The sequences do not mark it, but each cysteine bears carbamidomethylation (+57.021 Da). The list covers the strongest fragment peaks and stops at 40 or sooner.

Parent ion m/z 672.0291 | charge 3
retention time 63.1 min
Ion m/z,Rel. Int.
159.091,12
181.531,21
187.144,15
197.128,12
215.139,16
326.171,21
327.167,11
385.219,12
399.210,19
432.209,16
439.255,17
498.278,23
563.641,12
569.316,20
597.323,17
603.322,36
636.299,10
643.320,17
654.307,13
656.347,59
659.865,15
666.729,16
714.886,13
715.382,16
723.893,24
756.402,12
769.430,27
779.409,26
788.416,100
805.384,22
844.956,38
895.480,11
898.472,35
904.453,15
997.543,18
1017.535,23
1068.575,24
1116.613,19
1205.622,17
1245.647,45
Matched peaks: y14(2+) (788.416), y6 (656.347), b11 (1245.647), y15(2+) (844.956), y11(2+) (603.322), y8 (898.472), y7 (769.430), y14-H2O(2+) (779.409), y13(2+) (723.893), y10 (1068.575), b9 (1017.535), y4 (498.278), b3 (326.171), y5 (569.316), y3 (399.210), b10 (1116.613), y9 (997.543), y16(3+) (597.323), b4 (439.255), y13-NH3(2+) (715.382), internal-LT (215.139), y12(2+) (659.865), internal-LT-CO (187.144), y7(2+) (385.219), a2 (197.128), y15(3+) (563.641), y16(2+) (895.480)
First choice: [Gln->pyro-Glu]-QLTLEQLHAVEISAVHSR
Confidence: 99%
Mods: cyclisation to pyroglutamate on the N-terminus
Matched intensity: 78%
Cleavages seen: 14 of 17
From protein: Tudor-interacting repair regulator protein (NUDT16L1, Q9BRJ7)
Location: 116-133
Neutral mass: 2013.065 Da

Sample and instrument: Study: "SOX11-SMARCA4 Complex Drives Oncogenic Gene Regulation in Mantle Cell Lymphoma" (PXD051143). The sample comes from Homo sapiens. Sample details: strain: JVM2; material: nuclear protein extract; genotype: BioID2-SOX11 fusion; treatment: doxycycline 0.1 ug/mL and biotin 50 uM; time: 24 h; extract: streptavidin pull-down of biotinylated proteins. enzyme=trypsin. The instrument in this experiment was Orbitrap Fusion Lumos; ions were fragmented by HCD.